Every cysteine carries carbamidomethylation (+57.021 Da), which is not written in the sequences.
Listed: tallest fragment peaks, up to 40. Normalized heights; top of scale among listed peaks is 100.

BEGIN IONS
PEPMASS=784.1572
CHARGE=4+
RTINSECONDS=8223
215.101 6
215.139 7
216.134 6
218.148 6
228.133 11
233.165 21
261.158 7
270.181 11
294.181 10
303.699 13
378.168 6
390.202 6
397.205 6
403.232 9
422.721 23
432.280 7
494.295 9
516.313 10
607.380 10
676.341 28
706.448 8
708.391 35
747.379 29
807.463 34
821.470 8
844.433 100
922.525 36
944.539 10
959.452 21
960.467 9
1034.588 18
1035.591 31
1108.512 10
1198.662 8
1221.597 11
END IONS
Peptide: LFEALKEINTNNAQGEYYLTDVISIFK 90%
Molecular formula: C144H221N33O45
Monoisotopic mass: 3132.6019 Da
Intensity explained: 32%
Cleavages seen: 11 of 26
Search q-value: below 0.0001
Source protein: Bifunctional protein GlmU (glmU, Q8DSX2)
Location: 180-206
Measured neutral mass: 3132.600 Da
Fragment assignments:
mz,ion
294.181,y2
494.295,y4
607.380,y5
706.448,y6
821.470,y7
922.525,y8
1035.591,y9
1198.662,y10
261.158,b2
390.202,b3
944.539,b8
959.452,b17-18(2+)
233.165,a2
Probably co-isolated: TIEQAHALDEILSKLNLKLDGVINIDVDPACLVER (5+, m/z 783.82): b2 215.139, y4 516.313, y5 676.341, y6 747.379, y7 844.433, b11 1221.597

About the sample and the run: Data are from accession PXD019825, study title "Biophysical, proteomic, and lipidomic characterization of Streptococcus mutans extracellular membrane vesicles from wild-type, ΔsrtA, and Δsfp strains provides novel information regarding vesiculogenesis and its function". The sample under study is from Streptococcus mutans serotype C. Recorded for this sample: material: cytoplasmic membrane; medium: Terleckyj defined medium; genotype: srtA deletion. Digestion: trypsin. The instrument in this experiment was Q Exactive HF.